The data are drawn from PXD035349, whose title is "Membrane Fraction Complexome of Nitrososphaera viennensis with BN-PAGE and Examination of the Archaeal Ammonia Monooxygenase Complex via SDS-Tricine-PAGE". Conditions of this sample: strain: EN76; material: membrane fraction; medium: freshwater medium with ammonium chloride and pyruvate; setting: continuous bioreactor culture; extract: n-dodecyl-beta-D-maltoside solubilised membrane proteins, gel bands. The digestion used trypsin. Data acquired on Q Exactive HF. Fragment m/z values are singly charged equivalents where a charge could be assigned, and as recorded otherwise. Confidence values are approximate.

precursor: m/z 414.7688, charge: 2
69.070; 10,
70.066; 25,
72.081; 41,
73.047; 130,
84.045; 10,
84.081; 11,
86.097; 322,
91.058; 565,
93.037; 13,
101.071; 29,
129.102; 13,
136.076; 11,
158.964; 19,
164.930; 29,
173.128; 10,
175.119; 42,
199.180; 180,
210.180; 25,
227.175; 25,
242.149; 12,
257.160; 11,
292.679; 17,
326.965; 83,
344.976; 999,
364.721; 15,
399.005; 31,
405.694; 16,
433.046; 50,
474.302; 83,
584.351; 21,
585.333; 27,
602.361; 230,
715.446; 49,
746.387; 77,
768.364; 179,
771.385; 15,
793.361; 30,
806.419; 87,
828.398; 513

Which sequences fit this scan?
IIQSLVR
ID confidence: 0.99

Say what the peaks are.
ion	m/z
imm. V	72.081
imm. Q-NH3	84.045
imm. L/I	86.097
imm. Q	101.071
y1	175.119
a2	199.180
b2	227.175
y2-NH3	257.160
y5-H2O++	292.679
y4	474.302
y5-H2O	584.351
y5-NH3	585.333
y5	602.361
y6	715.446

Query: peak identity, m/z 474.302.
m/z 474.302 is assigned as y4, that is, the last 4 residues (SLVR), charge 1+.

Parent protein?
Putative anaerobic ribonucleoside-triphosphate reductase (NVIE_020280, A0A060HM85), residues 140 to 146.

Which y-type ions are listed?
y1, y4, y5 and y6.